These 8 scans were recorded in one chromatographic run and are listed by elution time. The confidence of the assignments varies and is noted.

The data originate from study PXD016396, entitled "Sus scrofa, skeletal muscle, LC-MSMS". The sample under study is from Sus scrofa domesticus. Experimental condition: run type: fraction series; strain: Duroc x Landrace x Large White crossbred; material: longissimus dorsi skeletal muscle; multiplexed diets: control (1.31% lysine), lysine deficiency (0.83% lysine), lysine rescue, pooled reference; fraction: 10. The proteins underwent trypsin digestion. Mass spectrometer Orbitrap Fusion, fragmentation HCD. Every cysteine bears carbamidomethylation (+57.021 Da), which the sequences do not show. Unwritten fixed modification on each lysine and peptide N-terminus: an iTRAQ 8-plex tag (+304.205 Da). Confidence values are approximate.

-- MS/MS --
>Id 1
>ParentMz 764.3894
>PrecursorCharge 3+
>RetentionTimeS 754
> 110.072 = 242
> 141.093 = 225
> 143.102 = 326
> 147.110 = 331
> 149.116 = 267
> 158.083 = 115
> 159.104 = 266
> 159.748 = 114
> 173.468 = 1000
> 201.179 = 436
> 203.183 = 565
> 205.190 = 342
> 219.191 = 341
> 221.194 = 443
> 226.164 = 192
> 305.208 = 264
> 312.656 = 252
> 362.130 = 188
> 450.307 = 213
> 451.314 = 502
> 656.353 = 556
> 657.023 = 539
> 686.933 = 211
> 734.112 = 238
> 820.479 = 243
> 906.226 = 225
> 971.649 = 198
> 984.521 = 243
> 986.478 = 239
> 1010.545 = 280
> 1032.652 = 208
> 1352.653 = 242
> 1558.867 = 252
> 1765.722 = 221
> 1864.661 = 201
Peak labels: none made
Peptide call: unidentified

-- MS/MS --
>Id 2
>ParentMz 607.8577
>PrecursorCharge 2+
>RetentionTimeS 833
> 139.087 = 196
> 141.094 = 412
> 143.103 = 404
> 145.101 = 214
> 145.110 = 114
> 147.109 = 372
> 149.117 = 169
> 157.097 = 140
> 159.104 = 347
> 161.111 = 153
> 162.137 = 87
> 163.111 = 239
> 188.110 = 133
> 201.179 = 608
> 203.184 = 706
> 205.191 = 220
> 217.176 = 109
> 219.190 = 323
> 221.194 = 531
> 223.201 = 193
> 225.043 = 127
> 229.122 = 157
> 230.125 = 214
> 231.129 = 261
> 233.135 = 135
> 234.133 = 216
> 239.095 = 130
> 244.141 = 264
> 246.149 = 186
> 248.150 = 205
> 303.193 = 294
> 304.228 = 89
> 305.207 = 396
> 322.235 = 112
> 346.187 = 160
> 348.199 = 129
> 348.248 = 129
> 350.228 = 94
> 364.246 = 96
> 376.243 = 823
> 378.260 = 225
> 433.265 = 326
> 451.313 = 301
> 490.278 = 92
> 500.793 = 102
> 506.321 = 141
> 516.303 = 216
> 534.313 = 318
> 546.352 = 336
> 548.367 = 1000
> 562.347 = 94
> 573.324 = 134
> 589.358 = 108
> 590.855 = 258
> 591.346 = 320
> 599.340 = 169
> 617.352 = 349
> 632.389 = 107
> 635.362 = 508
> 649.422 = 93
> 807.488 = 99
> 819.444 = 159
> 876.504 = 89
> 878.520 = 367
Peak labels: none made
Peptide call: not identified

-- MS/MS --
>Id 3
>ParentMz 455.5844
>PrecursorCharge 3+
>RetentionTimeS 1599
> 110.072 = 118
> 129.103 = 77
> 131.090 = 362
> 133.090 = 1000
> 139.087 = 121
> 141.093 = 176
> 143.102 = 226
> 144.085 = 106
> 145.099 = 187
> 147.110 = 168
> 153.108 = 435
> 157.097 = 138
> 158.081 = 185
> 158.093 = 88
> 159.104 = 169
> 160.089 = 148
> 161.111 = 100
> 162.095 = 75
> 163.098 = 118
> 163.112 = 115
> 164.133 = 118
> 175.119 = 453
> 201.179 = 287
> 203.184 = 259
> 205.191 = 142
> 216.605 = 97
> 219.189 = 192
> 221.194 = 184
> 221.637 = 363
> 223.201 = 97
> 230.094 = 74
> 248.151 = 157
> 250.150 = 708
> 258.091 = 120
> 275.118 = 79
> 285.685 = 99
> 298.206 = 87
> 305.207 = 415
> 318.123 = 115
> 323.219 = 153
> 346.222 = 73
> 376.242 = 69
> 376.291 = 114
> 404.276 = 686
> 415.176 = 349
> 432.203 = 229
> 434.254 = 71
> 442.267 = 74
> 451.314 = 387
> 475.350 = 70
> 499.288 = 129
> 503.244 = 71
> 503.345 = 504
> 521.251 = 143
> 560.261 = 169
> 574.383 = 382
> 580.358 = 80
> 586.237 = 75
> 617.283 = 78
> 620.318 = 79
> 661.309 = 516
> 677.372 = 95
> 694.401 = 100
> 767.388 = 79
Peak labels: 175.119 = y1; 521.251 = y5; 620.318 = y6; 767.388 = y7; 442.267 = b1; 221.637 = b1++; 499.288 = b2; 250.150 = b2++; 158.093 = y1-NH3; 503.244 = y5-H2O; 580.358 = b3-H2O; 110.072 = H immonium
Peptide call: HGVFVGSAMR
Confidence in the match: 0.70
Other possibilities: something else [0.30]

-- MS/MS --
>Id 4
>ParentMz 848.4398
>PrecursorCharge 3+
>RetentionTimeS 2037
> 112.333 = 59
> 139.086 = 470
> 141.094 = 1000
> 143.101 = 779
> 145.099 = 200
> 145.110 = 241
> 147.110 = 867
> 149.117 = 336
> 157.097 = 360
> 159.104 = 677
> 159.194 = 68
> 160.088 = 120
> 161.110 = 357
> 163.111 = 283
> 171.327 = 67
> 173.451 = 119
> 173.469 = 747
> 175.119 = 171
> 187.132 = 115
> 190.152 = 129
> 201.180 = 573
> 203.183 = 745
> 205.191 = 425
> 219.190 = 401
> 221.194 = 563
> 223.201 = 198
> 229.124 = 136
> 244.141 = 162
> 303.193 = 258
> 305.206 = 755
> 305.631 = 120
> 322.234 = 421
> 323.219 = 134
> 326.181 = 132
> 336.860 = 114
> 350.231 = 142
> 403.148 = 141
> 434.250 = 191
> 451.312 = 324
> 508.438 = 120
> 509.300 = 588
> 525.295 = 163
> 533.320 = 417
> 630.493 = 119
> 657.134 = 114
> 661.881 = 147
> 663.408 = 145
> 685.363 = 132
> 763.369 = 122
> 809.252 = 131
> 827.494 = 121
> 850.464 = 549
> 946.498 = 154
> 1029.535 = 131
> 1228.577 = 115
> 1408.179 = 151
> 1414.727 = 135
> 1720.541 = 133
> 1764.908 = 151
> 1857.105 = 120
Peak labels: none made
Peptide call: not identified

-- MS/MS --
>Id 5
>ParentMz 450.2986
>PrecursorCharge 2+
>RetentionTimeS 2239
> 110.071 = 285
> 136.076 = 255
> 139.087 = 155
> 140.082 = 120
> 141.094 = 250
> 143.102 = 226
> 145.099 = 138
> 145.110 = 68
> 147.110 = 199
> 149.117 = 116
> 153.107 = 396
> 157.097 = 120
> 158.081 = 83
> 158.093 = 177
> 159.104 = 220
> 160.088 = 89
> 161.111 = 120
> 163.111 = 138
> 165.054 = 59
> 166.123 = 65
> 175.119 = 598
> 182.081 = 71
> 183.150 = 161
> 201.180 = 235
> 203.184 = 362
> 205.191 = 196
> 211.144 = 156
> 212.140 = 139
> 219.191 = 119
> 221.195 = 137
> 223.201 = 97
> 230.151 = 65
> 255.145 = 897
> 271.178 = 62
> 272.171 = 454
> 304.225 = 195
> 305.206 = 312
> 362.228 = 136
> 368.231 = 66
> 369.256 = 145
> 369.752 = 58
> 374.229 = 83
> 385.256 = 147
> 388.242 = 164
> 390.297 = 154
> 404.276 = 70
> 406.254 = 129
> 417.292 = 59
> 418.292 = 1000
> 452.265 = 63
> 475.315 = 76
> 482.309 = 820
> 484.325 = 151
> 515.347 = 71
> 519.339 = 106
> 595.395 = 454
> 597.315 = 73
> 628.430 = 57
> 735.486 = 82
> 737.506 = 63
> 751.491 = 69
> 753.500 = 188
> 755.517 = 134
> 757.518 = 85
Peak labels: none made
Peptide call: no confident match

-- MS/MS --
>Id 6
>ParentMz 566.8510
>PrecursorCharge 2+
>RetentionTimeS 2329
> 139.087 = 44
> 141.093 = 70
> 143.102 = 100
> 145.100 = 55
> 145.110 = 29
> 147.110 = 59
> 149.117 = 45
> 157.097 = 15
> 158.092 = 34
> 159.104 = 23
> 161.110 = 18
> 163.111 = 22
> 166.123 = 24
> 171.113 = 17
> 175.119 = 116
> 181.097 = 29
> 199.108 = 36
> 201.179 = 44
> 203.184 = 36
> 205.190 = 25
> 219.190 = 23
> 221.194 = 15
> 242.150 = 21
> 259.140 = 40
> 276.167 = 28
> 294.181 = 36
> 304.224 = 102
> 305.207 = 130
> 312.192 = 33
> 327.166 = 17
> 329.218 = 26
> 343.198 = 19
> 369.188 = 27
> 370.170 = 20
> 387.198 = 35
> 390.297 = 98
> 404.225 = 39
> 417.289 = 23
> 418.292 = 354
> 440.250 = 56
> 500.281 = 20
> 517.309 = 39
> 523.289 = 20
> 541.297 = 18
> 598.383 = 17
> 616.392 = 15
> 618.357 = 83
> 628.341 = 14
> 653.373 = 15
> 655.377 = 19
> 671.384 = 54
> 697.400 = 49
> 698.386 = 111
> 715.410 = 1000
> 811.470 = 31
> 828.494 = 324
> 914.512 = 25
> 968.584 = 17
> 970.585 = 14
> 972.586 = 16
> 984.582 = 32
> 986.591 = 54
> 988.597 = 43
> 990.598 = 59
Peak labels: 175.119 = y1; 276.167 = y2; 404.225 = y3; 517.309 = y4; 618.357 = y5; 715.410 = y6; 616.392 = b3; 158.092 = y1-NH3; 259.140 = y2-NH3; 387.198 = y3-NH3; 500.281 = y4-NH3; 697.400 = y6-H2O; 698.386 = y6-NH3; 598.383 = b3-H2O; 171.113 = internal-PT-CO; 181.097 = internal-PT-H2O; 199.108 = internal-PT; 242.150 = internal-LQ; 294.181 = internal-PTL-H2O; 312.192 = internal-PTL; 343.198 = internal-TLQ; 440.250 = internal-PTLQ; 541.297 = internal-PTLQT
Peptide call: IPTLQTR
Confidence in the match: 0.95
Mods: only the fixed ones
Mass error: -3.9 ppm
Bond coverage: 6 of 6
Taxon: Sus scrofa

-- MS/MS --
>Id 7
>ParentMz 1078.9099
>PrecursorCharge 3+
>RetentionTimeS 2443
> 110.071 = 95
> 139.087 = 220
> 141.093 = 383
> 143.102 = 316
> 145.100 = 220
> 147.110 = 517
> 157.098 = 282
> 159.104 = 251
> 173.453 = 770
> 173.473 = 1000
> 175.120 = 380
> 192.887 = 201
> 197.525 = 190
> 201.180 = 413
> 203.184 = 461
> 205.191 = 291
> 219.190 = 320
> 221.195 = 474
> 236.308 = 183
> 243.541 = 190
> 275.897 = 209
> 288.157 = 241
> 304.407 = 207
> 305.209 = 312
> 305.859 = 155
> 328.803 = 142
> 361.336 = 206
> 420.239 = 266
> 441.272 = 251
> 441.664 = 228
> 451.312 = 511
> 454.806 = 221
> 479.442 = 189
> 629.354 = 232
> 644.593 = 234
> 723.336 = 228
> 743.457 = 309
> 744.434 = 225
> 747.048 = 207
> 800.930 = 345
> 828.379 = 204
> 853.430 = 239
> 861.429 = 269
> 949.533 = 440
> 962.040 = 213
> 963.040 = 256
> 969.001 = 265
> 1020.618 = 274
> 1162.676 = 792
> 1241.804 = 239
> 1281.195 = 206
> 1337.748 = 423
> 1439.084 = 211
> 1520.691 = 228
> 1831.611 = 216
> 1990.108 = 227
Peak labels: none made
Peptide call: no confident match

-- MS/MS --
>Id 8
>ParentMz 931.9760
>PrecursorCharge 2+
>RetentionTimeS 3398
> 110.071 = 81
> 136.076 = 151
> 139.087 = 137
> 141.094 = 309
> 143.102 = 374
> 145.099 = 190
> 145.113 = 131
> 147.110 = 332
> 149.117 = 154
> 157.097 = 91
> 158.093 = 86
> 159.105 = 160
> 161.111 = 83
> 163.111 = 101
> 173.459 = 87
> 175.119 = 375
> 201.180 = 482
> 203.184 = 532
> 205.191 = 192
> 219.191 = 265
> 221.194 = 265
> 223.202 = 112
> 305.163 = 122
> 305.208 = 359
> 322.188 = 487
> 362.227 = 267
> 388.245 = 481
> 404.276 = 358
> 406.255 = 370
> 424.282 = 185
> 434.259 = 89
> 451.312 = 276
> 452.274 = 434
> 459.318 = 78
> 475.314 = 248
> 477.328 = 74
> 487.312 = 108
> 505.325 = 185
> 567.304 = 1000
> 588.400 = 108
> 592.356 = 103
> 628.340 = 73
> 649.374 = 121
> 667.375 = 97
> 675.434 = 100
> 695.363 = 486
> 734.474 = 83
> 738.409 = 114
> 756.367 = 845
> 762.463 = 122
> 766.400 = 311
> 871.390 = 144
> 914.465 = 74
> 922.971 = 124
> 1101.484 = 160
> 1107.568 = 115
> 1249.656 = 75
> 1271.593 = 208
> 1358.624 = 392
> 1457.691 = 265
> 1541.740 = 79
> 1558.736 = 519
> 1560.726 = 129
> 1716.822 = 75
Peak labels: 175.119 = y1; 322.188 = y2; 1271.593 = y10; 1358.624 = y11; 1457.691 = y12; 406.255 = b1; 505.325 = b2; 592.356 = b3; 1541.740 = b11; 158.093 = y1-NH3; 305.163 = y2-NH3; 487.312 = b2-H2O; 477.328 = a2; 922.971 = precursor-H2O++
Peptide call: TVSRCSSSRESFR
Confidence in the match: 0.50
Other possibilities: something else [0.50]